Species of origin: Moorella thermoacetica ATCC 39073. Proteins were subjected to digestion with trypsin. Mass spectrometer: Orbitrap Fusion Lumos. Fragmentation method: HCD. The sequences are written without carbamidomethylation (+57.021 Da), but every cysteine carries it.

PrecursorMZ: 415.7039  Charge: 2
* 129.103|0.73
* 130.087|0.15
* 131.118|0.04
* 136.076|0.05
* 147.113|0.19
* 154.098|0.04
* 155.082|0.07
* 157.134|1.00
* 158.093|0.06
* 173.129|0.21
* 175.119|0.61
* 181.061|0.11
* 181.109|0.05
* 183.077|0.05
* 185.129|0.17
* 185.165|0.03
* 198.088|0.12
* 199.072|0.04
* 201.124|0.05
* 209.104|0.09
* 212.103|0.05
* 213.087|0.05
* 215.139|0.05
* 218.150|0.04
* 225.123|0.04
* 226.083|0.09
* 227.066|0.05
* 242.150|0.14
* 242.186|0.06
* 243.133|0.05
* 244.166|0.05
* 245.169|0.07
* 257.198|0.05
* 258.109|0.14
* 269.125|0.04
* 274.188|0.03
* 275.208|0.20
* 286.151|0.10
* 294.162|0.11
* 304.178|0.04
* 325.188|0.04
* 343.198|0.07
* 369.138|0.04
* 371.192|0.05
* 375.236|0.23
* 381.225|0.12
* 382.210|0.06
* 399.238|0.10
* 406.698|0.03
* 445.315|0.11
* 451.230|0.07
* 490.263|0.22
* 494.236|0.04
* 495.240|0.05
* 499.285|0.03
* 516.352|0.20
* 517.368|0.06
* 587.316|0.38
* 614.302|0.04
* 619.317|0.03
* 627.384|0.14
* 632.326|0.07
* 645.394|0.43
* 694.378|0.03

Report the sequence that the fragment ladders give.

Precursor record: m/z 415.7039 | charge 2+ | neutral mass 829.393 Da.

Reading the y ions from the C-terminus, with water plus a proton (19.018) as the start:
y1 175.119: +156.101 = R
y2 274.188: +99.069 = V
y3 375.236: +101.048 = T
y4 490.263: +115.027 = D
y5 587.316: +97.053 = P
End of the y ladder to MH+: 243.08 = tentatively D + Q, or E + N, or G + W, order unknown

Result: [gap 243.08]PDTVR, incomplete where a mass is shown.

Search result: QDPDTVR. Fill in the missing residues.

243.08: QD, 243.086 by calculation
The peptide's calculated mass is 829.393 Da.

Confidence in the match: 0.99
Peak annotations: y1-NH3+ 158.093, y1+ 175.119, b2-H2O+ 226.083, b2-NH3+ 227.066, y2+ 274.188, y5++ 294.162, y3+ 375.236, parent-H2O++ 406.698, y4+ 490.263, y5+ 587.316